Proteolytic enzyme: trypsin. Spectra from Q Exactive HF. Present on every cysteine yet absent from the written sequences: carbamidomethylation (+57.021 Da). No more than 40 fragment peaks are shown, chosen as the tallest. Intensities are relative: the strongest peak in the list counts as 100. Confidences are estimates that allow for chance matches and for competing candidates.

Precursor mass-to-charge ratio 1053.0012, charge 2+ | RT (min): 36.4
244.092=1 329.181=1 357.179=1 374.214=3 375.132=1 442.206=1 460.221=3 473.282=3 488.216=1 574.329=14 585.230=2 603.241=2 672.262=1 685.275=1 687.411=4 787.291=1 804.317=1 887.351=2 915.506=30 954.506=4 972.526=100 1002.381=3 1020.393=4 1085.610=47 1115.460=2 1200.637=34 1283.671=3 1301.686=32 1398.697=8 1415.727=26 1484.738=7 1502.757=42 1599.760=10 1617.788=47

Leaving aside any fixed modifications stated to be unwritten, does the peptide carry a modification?
No, nothing to report.

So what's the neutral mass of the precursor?
The m/z less the proton mass (1.00728), all multiplied by 2, is 2103.988 Da.

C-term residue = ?
Arginine (R)

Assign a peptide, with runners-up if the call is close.
MGEGLDSNTDIGPMITVQAR
How sure: 99%

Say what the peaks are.
374.214 (y3); 473.282 (y4); 574.329 (y5); 687.411 (y6); 915.506 (y8); 972.526 (y9); 1085.610 (y10); 1200.637 (y11); 1301.686 (y12); 1415.727 (y13); 1502.757 (y14); 1617.788 (y15); 375.132 (b4); 488.216 (b5); 603.241 (b6); 804.317 (b8); 1020.393 (b10); 1283.671 (y12-H2O); 1398.697 (y13-NH3); 1484.738 (y14-H2O); 585.230 (b6-H2O); 672.262 (b7-H2O); 787.291 (b8-NH3); 887.351 (b9-H2O); 1002.381 (b10-H2O); 1115.460 (b11-H2O); 460.221 (a5); 244.092 (internal-GEG); 329.181 (internal-TVQ)

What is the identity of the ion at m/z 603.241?
Peak at m/z 603.241, assigned b6: the first 6 residues (MGEGLD), charge 1+.

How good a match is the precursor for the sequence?
m/z calculated: 1053.0037. Resulting error: -2.4 ppm.